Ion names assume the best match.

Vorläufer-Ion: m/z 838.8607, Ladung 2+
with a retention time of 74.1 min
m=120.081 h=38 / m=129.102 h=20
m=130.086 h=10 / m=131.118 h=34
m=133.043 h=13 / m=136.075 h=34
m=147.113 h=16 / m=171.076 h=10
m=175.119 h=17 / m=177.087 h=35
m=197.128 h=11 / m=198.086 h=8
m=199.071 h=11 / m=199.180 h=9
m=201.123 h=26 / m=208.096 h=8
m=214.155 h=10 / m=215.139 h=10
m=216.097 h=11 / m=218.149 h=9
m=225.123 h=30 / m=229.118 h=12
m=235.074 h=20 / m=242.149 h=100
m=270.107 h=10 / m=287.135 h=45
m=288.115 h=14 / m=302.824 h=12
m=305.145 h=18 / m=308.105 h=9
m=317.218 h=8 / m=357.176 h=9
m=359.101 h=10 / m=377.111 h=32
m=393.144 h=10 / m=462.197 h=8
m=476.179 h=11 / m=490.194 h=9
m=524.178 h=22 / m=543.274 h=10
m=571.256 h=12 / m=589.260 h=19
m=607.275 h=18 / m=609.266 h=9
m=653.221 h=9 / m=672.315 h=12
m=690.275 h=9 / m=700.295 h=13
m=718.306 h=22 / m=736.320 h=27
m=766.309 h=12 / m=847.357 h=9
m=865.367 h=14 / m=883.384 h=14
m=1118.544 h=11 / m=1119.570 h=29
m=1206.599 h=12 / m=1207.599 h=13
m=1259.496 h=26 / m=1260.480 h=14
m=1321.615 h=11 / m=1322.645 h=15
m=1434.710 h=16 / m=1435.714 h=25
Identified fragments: [(287.14, "y3-H2O"), (120.08, "Imm-F"), (177.09, "y2"), (377.11, "int C[Carbamidomethyl]TD"), (736.32, "b7"), (1259.50, "b11"), (524.18, "int FC[Carbamidomethyl]TD"), (718.31, "b7-H2O"), (235.07, "b2"), (589.26, "b6-H2O"), (305.15, "y3"), (607.28, "b6"), (865.37, "b8-H2O"), (883.38, "b8"), (133.04, "Imm-C(cam)"), (672.32, "b7-CH4SO"), (476.18, "b5-H2O"), (359.10, "int C[Carbamidomethyl]TD-H2O"), (393.14, "b4"), (171.08, "b2-CH4SO"), (543.27, "b6-CH4SO"), (490.19, "int C[Carbamidomethyl]TDI"), (357.18, "int DIQ")]
Best candidate: M[Oxidation]SGTTLEFC[Carbamidomethyl]TDIQSA (0.99)
Modifications: oxidation on M1 and carbamidomethylation on C9
Calculated mass: 1675.7069 Da
Precursor error: -0.1 ppm
Intensity explained: 40%
Backbone bonds with an ion: 8 of 14
Protein match: Sulfotransferase 1B1 (Sult1b1, Q9QWG7)
Residues: 285-299
Species: Mus musculus
Neutral mass: 1675.707 Da
Residues whose order the peaks leave open: M1-S2, G3-T4, T5-L6, C9-D11, S14-A15

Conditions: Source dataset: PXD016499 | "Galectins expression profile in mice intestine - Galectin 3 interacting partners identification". The sample was obtained from Mus musculus. Sample details: strain: C57BL/6; material: jejunum enterocytes. Proteins were subjected to digestion with trypsin. Fragment ions were generated by HCD.